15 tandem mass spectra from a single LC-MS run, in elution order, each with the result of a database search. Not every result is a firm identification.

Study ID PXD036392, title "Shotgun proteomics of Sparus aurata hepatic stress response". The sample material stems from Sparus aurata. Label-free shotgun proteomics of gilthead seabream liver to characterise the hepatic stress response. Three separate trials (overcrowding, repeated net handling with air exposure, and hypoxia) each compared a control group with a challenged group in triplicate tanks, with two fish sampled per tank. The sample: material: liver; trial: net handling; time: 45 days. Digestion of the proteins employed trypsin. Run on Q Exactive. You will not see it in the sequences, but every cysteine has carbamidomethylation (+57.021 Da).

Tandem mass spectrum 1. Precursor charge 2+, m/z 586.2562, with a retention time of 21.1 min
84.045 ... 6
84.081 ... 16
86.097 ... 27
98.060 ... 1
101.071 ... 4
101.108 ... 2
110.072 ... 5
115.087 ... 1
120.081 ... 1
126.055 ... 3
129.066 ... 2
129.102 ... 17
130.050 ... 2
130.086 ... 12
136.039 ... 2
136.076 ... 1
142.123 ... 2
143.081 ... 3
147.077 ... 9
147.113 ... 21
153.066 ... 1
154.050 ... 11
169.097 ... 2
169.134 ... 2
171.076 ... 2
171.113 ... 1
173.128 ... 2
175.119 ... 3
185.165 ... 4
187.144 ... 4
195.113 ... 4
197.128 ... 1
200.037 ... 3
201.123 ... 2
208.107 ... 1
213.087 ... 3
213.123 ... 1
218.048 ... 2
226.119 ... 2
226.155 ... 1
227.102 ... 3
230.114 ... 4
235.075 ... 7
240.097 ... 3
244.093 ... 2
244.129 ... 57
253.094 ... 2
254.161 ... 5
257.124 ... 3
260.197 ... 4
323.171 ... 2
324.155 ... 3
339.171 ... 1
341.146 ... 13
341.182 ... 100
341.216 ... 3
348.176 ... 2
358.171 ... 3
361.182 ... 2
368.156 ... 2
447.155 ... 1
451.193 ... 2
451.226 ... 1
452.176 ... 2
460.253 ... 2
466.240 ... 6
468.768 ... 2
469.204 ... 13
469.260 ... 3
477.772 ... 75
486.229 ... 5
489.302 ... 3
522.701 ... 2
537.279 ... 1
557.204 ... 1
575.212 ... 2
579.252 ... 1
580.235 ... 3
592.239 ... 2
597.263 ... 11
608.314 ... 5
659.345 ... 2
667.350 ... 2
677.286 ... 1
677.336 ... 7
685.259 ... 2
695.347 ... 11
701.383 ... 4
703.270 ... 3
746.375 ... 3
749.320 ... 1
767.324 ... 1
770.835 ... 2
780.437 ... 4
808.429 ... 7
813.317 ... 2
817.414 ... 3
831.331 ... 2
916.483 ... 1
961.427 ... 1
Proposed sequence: SM(ox)PDQQQPPQ
Conf.: 0.99
Theoretical neutral mass: 1170.4975 Da | Protein match: Large ribosomal subunit protein eL30 (RPL30, A0A671TYR7) | Residues: 107-116 | Organism: Sparus aurata
Fragment assignments: 84.045 (Q-17 immonium); 101.071 (Q immonium); 129.066 (y1-18); 130.050 (y1-17); 147.077 (y1); 171.076 (b2-64); 226.119 (y2-18); 227.102 (y2-17); 235.075 (b2); 244.129 (y2); 323.171 (y3-18); 324.155 (y3-17); 341.146 (internal PDQ); 341.182 (y3); 447.155 (b4); 469.204 (internal PDQQ); 557.204 (b5-18); 575.212 (b5); 597.263 (internal PDQQQ); 685.259 (b6-18); 703.270 (b6); 813.317 (b7-18); 831.331 (b7)
Further peaks fit a co-eluting peptide: TGPVASGSAAPTR, 2+, precursor 586.31. Ions: 175.119 (y1); 659.345 (y7); 746.375 (y8); 817.414 (y9); 916.483 (y10)

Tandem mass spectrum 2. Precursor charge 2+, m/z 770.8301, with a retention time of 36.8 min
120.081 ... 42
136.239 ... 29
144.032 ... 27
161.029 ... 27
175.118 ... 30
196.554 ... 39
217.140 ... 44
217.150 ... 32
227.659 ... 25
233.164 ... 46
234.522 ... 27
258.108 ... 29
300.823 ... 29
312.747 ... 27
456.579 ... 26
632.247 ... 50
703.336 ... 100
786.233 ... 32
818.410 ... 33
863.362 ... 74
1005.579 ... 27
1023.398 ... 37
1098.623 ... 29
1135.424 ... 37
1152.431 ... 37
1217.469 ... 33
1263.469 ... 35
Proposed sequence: LFQECCPQSTDR
Conf.: 0.90
Theoretical neutral mass: 1539.6446 Da | Protein match: Heterogeneous nuclear ribonucleoprotein K (HNRNPK, A0A671V346) | Residues: 156-167 | Organism: Sparus aurata
Fragment assignments: 120.081 (F immonium); 175.118 (y1); 233.164 (a2); 258.108 (internal QE); 632.247 (y10-17(2+)); 703.336 (y6); 863.362 (y7); 1023.398 (y8); 1135.424 (y9-17); 1152.431 (y9); 1263.469 (y10-17)

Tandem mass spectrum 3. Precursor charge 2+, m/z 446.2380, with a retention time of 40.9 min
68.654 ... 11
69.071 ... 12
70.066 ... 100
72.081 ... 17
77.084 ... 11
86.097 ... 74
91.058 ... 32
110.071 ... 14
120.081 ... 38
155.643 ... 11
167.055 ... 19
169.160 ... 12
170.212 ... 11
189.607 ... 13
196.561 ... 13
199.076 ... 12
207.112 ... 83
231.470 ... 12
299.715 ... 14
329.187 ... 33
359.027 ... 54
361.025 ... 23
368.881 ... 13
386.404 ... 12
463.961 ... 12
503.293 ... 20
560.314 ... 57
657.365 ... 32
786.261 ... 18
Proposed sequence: SFPGSLQR
Conf.: 0.90
Theoretical neutral mass: 890.4610 Da
Fragment assignments: 70.066 (P immonium); 86.097 (L/I immonium); 120.081 (F immonium); 207.112 (a2); 329.187 (y6(2+)); 503.293 (y4); 560.314 (y5); 657.365 (y6)

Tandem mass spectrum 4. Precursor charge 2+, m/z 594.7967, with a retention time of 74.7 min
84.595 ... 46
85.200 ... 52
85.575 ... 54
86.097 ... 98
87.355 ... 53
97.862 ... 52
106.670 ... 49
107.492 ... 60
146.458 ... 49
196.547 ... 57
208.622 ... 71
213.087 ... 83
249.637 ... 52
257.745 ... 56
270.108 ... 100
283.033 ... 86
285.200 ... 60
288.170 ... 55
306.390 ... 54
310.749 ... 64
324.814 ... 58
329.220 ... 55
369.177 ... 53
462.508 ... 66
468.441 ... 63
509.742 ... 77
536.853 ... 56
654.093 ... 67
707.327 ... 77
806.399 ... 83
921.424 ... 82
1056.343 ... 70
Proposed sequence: LGPDVCCVLR
Conf.: 0.90
Theoretical neutral mass: 1187.5791 Da | Protein match: Phosphomevalonate kinase (PMVK, A0A671UV34) | Residues: 33-42 | Organism: Sparus aurata
Fragment assignments: 86.097 (L/I immonium); 270.108 (internal GPD); 369.177 (internal GPDV); 509.742 (y8(2+)); 707.327 (y5); 806.399 (y6); 921.424 (y7)

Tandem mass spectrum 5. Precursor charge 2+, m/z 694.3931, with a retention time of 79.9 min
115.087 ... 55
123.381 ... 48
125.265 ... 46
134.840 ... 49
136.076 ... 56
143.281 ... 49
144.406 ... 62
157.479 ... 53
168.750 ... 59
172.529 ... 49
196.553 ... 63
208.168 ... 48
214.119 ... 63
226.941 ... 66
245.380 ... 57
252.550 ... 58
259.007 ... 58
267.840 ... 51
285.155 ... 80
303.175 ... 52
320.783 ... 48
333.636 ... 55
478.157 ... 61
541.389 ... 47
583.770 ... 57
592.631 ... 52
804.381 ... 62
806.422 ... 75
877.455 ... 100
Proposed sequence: VNALLAGTLDTTAK
Conf.: 0.90
Theoretical neutral mass: 1386.7718 Da | Protein match: tRNA (adenine(58)-N(1))-methyltransferase non-catalytic subunit TRM6 (TRMT6, A0A671U5F9) | Residues: 255-268 | Organism: Sparus aurata
Fragment assignments: 214.119 (b2); 285.155 (b3); 806.422 (y8); 877.455 (y9)

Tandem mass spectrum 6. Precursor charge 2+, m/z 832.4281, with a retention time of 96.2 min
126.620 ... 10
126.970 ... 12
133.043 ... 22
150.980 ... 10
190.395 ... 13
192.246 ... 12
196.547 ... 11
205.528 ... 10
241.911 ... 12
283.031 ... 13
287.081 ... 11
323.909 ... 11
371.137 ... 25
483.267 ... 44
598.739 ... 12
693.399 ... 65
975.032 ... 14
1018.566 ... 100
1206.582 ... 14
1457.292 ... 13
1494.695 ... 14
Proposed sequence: EVCSGLPLDPLPPNR
Conf.: 0.60
Fragment assignments: 133.043 (C(cam) immonium); 371.137 (b3-18); 483.267 (y4); 693.399 (y6); 1018.566 (y9)

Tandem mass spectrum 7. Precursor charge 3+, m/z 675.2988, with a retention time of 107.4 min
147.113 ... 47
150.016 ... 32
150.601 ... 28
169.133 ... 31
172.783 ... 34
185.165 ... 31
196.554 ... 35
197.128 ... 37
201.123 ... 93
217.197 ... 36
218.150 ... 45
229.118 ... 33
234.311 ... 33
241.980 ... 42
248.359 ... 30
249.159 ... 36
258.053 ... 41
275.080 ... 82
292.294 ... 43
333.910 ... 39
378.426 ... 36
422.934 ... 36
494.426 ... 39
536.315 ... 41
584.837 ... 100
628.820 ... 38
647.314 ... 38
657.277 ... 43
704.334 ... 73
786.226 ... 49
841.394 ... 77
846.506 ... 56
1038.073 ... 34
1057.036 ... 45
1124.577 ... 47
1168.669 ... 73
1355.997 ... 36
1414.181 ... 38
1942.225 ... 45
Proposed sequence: NCMSEFMGLIHGHYEAK
Conf.: 0.90
Theoretical neutral mass: 2022.8750 Da | Protein match: Homogentisate 1,2-dioxygenase (HGD, A0A671WHY1) | Residues: 332-348 | Organism: Sparus aurata
Fragment assignments: 147.113 (y1); 201.123 (y2-17); 218.150 (y2); 258.053 (b2-17); 275.080 (b2); 647.314 (y5); 704.334 (y6); 841.394 (y7); 1124.577 (y10)

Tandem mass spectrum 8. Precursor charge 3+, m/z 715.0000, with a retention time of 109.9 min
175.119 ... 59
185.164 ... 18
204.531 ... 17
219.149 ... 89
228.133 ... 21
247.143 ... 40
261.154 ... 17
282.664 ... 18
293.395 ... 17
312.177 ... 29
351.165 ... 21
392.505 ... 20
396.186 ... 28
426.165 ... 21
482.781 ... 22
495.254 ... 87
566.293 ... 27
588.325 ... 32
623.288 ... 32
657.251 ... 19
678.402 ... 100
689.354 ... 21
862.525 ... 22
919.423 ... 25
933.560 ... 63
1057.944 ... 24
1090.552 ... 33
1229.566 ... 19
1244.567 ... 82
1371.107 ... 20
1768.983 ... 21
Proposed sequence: FVINFDYPNNSEDYIHR
Conf.: 0.90
Theoretical neutral mass: 2141.9807 Da | Protein match: RNA helicase (DDX5, A0A671TY49) | Residues: 431-447 | Organism: Sparus aurata
Fragment assignments: 175.119 (y1); 219.149 (a2); 247.143 (b2); 312.177 (y2); 426.165 (internal FDY); 588.325 (y4); 657.251 (internal PNNSED); 919.423 (y7); 1244.567 (y10)

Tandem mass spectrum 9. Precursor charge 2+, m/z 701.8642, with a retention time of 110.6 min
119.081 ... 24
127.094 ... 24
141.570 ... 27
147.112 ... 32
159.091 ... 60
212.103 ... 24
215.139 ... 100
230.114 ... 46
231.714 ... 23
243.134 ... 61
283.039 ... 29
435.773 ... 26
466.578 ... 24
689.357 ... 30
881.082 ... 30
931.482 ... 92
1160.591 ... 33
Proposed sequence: LETQLEQWLDK
Conf.: 0.90
Theoretical neutral mass: 1401.7140 Da | Protein match: Methionine--tRNA ligase, cytoplasmic (MARS1, A0A671Y775) | Residues: 459-469 | Organism: Sparus aurata
Fragment assignments: 147.112 (y1); 159.091 (W immonium); 212.103 (internal TQ-18); 215.139 (a2); 230.114 (internal TQ); 243.134 (b2); 689.357 (y5); 931.482 (y7); 1160.591 (y9)

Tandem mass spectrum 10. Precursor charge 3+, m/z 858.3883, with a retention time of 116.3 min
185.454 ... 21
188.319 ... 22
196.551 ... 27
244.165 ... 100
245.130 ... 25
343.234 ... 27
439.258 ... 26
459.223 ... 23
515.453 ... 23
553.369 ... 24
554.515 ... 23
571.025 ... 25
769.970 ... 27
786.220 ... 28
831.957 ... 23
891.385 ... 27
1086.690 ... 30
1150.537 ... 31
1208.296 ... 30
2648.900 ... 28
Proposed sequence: GGSGSTYNLALEEDCM(ox)FGDPIVPK
Conf.: 0.60
Fragment assignments: 244.165 (y2); 343.234 (y3); 553.369 (y5); 891.385 (b10-17); 1150.537 (b12)

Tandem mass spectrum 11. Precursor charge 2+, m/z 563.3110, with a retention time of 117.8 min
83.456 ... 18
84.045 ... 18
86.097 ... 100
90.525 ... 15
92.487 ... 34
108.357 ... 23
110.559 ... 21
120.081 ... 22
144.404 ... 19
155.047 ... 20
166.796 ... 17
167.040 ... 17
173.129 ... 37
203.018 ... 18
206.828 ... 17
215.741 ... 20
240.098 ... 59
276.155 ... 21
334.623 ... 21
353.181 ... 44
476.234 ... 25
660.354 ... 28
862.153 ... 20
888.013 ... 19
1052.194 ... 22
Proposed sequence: (pyro)-QQLLALAEEK
Conf.: 0.99
Theoretical neutral mass: 1124.6077 Da | Protein match: Vigilin (HDLBP, A0A671VJ82) | Residues: 718-727 | Organism: Sparus aurata
Fragment assignments: 84.045 (a1); 86.097 (L/I immonium); 240.098 (b2); 276.155 (y2); 353.181 (b3); 476.234 (y4); 660.354 (y6)

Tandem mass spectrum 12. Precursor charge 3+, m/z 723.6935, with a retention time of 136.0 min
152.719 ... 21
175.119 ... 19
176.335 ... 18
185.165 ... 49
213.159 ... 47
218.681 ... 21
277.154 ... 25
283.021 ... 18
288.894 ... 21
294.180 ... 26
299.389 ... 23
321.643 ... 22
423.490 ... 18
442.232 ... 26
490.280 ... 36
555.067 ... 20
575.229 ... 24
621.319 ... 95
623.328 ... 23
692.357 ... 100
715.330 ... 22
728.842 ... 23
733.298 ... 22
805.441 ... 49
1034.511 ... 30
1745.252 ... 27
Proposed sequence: VIYLTNSGSEANDLAMLMAR
Conf.: 0.90
Theoretical neutral mass: 2168.0606 Da | Protein match: Alanine--glyoxylate aminotransferase 2, mitochondrial (AGXT2, A0A671W0J8) | Residues: 158-177 | Organism: Sparus aurata
Fragment assignments: 175.119 (y1); 185.165 (a2); 213.159 (b2); 277.154 (internal IY); 490.280 (y4); 621.319 (y5); 692.357 (y6); 805.441 (y7); 1034.511 (y9)

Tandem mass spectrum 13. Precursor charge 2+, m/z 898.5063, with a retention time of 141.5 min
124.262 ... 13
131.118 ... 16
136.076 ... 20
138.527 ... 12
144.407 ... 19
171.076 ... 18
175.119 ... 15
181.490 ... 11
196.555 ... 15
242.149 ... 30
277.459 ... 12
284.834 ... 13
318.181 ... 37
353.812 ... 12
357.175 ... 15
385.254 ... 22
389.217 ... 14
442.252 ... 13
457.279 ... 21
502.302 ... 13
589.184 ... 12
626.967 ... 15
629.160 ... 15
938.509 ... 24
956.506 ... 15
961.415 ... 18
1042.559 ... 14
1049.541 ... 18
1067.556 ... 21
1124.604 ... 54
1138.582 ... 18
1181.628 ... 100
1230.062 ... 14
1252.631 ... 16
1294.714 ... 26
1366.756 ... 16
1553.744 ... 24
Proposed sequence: LFGLALGPASQDAGLPIR
Conf.: 0.90
Theoretical neutral mass: 1794.9992 Da | Protein match: MICOS complex subunit MIC60 (IMMT, A0A671VUM2) | Residues: 81-98 | Organism: Sparus aurata
Fragment assignments: 175.119 (y1); 318.181 (b3); 385.254 (y3); 389.217 (internal FGLA); 502.302 (b5); 938.509 (y9-18); 956.506 (y9); 1124.604 (y11); 1181.628 (y12); 1294.714 (y13)
Further peaks fit a co-eluting peptide: LQDWNAETGLMTFIR, 2+, precursor 897.94. Ions: 242.149 (b2); 357.175 (b3); 1067.556 (y9); 1252.631 (y11); 1553.744 (y13)

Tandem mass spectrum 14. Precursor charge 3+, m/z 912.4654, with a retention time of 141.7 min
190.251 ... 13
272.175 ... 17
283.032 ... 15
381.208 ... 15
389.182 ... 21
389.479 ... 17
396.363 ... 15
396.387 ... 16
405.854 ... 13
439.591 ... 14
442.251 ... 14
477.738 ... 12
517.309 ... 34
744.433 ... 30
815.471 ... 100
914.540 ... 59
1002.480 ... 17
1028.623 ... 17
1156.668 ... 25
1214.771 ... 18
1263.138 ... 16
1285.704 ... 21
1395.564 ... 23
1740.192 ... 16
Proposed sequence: GTFTIQDTGVGMNQEELVANLGTIAR
Conf.: 0.60
Fragment assignments: 389.182 (b4-18); 517.309 (y5); 744.433 (y7); 815.471 (y8); 914.540 (y9); 1002.480 (b10-18); 1156.668 (y11); 1285.704 (y12)

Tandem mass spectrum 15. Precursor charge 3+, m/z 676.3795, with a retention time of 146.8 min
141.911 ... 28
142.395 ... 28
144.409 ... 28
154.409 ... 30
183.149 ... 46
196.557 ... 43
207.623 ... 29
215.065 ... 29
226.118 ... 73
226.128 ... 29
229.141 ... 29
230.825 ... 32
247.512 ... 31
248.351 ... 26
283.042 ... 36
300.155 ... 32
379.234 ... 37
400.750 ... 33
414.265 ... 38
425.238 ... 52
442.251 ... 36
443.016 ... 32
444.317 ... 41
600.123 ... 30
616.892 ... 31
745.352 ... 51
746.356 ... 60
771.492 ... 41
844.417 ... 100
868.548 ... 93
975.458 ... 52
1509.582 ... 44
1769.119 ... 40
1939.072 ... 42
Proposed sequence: IYQDPQVMLAPLVDIALK
Conf.: 0.90
Theoretical neutral mass: 2026.1173 Da | Protein match: Phosphoglucomutase 1 (efcab7, A0A671W698) | Residues: 587-604 | Organism: Sparus aurata
Fragment assignments: 300.155 (internal DIA); 425.238 (internal PLVD); 444.317 (y4); 745.352 (b6); 771.492 (y7); 844.417 (b7); 868.548 (y8); 975.458 (b8)